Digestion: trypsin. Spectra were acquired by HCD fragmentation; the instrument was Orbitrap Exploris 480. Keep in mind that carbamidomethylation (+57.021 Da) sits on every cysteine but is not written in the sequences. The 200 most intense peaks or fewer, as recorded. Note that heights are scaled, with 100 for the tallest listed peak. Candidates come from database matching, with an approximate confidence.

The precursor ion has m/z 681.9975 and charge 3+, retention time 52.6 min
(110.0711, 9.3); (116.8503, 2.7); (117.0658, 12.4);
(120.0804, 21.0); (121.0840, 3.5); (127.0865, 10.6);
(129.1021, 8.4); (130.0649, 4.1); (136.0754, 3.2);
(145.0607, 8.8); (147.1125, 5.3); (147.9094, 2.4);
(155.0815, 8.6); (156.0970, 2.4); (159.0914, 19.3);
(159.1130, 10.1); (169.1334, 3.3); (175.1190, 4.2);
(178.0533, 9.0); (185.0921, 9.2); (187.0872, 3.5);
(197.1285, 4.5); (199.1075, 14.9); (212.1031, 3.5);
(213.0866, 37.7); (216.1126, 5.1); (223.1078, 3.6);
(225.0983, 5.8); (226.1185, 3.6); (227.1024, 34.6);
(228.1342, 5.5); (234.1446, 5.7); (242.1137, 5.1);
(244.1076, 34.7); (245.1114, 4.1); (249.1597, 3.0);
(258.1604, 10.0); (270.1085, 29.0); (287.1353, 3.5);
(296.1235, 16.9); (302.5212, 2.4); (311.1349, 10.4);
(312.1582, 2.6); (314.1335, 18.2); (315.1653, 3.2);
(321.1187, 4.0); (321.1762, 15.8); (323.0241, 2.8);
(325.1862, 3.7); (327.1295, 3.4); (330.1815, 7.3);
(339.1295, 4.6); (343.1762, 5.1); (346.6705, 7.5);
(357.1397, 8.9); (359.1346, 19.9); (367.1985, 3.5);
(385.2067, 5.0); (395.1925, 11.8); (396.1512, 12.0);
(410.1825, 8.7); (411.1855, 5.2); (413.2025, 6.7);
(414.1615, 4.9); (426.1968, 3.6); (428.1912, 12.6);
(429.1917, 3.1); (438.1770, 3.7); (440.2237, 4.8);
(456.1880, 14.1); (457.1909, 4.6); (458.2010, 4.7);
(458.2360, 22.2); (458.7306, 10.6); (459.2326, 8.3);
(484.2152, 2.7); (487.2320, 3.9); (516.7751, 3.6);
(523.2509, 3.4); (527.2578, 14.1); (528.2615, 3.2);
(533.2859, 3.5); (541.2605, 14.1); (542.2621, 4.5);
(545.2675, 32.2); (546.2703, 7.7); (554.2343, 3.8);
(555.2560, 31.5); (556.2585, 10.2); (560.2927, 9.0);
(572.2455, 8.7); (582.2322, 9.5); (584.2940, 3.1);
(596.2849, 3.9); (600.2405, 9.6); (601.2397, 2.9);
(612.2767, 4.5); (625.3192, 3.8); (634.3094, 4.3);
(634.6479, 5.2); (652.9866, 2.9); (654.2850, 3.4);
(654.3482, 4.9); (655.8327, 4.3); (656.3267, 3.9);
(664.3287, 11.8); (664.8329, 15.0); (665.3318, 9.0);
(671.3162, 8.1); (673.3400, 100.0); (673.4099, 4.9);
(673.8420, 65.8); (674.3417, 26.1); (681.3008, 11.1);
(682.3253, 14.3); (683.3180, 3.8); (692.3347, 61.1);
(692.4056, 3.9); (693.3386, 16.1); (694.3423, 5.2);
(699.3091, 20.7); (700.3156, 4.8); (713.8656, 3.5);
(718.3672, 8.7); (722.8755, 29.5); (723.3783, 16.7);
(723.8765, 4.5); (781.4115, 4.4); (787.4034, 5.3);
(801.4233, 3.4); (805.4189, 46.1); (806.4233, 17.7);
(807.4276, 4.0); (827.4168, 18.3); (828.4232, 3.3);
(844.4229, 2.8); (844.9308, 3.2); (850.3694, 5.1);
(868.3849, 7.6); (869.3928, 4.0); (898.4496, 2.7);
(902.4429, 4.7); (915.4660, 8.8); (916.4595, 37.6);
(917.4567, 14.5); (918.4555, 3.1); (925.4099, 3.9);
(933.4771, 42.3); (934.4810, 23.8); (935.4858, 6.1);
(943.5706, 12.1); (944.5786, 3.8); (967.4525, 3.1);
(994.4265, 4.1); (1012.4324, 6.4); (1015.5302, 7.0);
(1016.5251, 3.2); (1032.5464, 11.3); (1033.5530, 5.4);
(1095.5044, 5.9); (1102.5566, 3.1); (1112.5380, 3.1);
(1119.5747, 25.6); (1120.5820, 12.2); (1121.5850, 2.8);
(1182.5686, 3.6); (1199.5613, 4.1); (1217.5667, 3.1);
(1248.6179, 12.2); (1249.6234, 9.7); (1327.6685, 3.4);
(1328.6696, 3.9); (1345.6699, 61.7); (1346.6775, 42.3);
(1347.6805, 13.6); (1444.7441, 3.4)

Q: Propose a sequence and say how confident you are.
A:
#1 SGPDGWVPESVQIFSHSSK - 99%

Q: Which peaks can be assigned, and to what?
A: 110.0711 immonium H | 117.0658 a2 | 120.0804 immonium F | 121.0840 immonium F isotope | 127.0865 internal-GP-CO | 129.1021 y1-H2O | 145.0607 b2 | 147.1125 y1 | 155.0815 internal-GP | 159.0914 immonium W | 169.1334 internal-VP-CO | 185.0921 internal-PD-CO | 197.1285 internal-VP | 199.1075 internal-PE-CO | 213.0866 internal-PD | 216.1126 internal-GW-CO | 225.0983 internal-SH | 227.1024 internal-PE | 228.1342 internal-VQ | 234.1446 y2 | 242.1137 b3 | 244.1076 internal-GW | 245.1114 internal-GW isotope | 270.1085 internal-GPD | 296.1235 internal-PES-H2O | 314.1335 internal-PES | 315.1653 internal-SVQ | 321.1762 y3 | 327.1295 internal-GPDG | 339.1295 b4-H2O | 343.1762 internal-GWV | 346.6705 y6^2+ | 357.1397 b4 | 359.1346 internal-DGW | 396.1512 b5-H2O | 413.2025 internal-VPES | 414.1615 b5 | 440.2237 y4-H2O | 456.1880 internal-PDGW | 457.1909 internal-PDGW isotope | 458.2010 internal-DGWV | 458.2360 y4 | 458.7306 y8-NH3^2+ | 459.2326 y8-NH3^2+ isotope | 516.7751 y9^2+ | 527.2578 y5-H2O | 528.2615 y5-H2O isotope | 541.2605 internal-PESVQ | 542.2621 internal-PESVQ isotope | 545.2675 y5 | 546.2703 y5 isotope | 555.2560 internal-PDGWV | 556.2585 internal-PDGWV isotope | 560.2927 y10^2+ | 572.2455 a6 | 582.2322 b6-H2O | 600.2405 b6 | 601.2397 b6 isotope | 652.9866 y18^3+ | 654.3482 internal-PESVQI | 664.3287 y12-H2O^2+ | 664.8329 y12-NH3^2+ | 665.3318 y12-NH3^2+ isotope | 671.3162 a7 | 673.3400 y12^2+ | 673.8420 y12^2+ isotope | 674.3417 y12^2+ 2nd isotope | 692.3347 y6 | 693.3386 y6 isotope | 694.3423 y6 2nd isotope | 699.3091 b7 | 700.3156 b7 isotope | 713.8656 y13-H2O^2+ | 722.8755 y13^2+ | 723.3783 y13^2+ isotope | 723.8765 y13^2+ 2nd isotope | 787.4034 y7-H2O | 805.4189 y7 | 806.4233 y7 isotope | 807.4276 y7 2nd isotope | 844.4229 y15^2+ | 844.9308 y15^2+ isotope | 915.4660 y8-H2O | 916.4595 y8-NH3 | 917.4567 y8-NH3 isotope | 918.4555 y8-NH3 2nd isotope | 925.4099 b9 | 933.4771 y8 | 934.4810 y8 isotope | 935.4858 y8 2nd isotope | 994.4265 b10-H2O | 1012.4324 b10 | 1032.5464 y9 | 1033.5530 y9 isotope | 1102.5566 y10-NH3 | 1119.5747 y10 | 1120.5820 y10 isotope | 1121.5850 y10 2nd isotope | 1248.6179 y11 | 1249.6234 y11 isotope | 1327.6685 y12-H2O | 1328.6696 y12-H2O isotope | 1345.6699 y12 | 1346.6775 y12 isotope | 1347.6805 y12 2nd isotope | 1444.7441 y13